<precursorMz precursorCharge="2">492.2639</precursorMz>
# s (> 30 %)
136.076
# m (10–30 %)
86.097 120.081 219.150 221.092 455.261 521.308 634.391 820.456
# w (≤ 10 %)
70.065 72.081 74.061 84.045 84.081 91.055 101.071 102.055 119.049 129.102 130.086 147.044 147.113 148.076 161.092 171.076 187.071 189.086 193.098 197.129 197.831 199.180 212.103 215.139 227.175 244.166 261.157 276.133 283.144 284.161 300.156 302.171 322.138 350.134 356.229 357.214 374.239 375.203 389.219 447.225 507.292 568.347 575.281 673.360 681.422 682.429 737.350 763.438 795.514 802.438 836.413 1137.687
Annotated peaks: 147.113 [y1] | 374.239 [y3] | 521.308 [y4] | 261.157 [y4++] | 634.391 [y5] | 763.438 [y6] | 820.456 [y7] | 221.092 [b2] | 350.134 [b3] | 129.102 [y1-H2O] | 130.086 [y1-NH3] | 356.229 [y3-H2O] | 357.214 [y3-NH3] | 802.438 [y7-H2O] | 193.098 [a2] | 322.138 [a3] | 187.071 [internal GE] | 276.133 [internal FQ] | 300.156 [internal GEI] | 375.203 [internal FQV] | 389.219 [internal IFQ] | 447.225 [internal GEIF] | 72.081 [imm V] | 84.045 [imm E-H2O] | 84.081 [imm K-NH3] | 86.097 [imm L/I] | 101.071 [imm Q] | 102.055 [imm E] | 120.081 [imm F] | 136.076 [imm Y]
Putative peptide: YGEIFQVK
Posterior probability: 0.99
Competing matches: nothing close
Modifications: none
Elemental formula: C47H70N10O13
Theoretical neutral mass: 982.5124 Da
Error: +0.9 ppm
Intensity explained: 75%
Source protein: Cytochrome P450 (SMACR_07680, A0A8S8ZZI7)
Species: Sordaria macrospora
Residues the ladder does not order: Q6-V7

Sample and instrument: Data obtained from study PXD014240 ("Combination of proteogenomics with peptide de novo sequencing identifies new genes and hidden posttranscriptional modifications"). The sample analysed here came from Sordaria macrospora. Sample details: strain: R19027 (wild type); genotype: wild type; genome: PRJNA391581; material: mycelium; time: 7 days; medium: BMM liquid medium; method: trypsin digestion, pH 8. The proteins were cleaved with trypsin.